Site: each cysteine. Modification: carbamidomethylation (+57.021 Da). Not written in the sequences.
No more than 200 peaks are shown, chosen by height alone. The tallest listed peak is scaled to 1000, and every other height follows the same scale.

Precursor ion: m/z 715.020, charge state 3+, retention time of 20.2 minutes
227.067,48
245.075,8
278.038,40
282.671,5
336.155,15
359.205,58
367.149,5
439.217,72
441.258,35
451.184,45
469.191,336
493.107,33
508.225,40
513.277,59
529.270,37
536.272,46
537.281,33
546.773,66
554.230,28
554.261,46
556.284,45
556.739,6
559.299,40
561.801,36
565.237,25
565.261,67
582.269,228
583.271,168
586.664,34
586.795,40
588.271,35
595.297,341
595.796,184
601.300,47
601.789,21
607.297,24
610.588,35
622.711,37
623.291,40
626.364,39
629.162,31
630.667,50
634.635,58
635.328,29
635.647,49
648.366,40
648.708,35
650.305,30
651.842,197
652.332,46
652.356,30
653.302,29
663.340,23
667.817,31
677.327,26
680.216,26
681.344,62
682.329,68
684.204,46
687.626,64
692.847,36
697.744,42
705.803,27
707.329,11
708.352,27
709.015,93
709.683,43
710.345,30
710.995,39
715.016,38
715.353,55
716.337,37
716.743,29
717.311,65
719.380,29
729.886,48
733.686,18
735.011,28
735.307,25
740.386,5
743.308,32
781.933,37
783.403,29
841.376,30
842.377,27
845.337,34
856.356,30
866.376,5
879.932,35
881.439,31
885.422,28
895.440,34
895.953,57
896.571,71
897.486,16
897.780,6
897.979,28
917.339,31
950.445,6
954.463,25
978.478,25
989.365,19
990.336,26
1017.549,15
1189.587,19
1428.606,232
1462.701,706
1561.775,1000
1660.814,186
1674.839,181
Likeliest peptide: [-17.0265]-QLEDIVCIPHEEAIHASAK (almost certain, 99%)
Elemental formula: C93H147N25O31S | Calculated monoisotopic mass: 2142.0416 Da | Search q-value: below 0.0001 | Precursor neutral mass: 2142.038 Da
Marked peaks: 513.277 is y5, 626.364 is y6, 546.773 is y10^2+, 1189.587 is y11, 595.297 is y11^2+, 651.842 is y12^2+, 1462.701 is y13, 1561.775 is y14, 1674.839 is y15, 895.440 is y16^2+, 469.191 is b4, 582.269 is b5, 681.344 is b6, 841.376 is b7, 954.463 is b8, 586.795 is y11-NH3^2+, 336.155 is b3-H2O, 451.184 is b4-H2O, 565.261 is b5-NH3, 663.340 is b6-H2O, 650.305 is b11-H2O^2+, 709.015 is prec-H2O^3+, 715.016 is prec^3+, 227.067 is internal ED-H2O, 245.075 is internal ED, 677.327 is internal PHEEAI, 583.271 is b5 isotope, 595.796 is y11^2+ isotope, 715.353 is prec^3+ isotope, 842.377 is b7 isotope

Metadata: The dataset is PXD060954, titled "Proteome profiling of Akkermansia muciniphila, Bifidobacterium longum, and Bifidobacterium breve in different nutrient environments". organism=Akkermansia muciniphila ATCC BAA-835. Recorded for this sample: strain: ATCC BAA-835; treatment: monoculture; medium: BHI base medium; material: cell pellet; time: 24 h. Digestion: trypsin. Spectra from timsTOF Pro.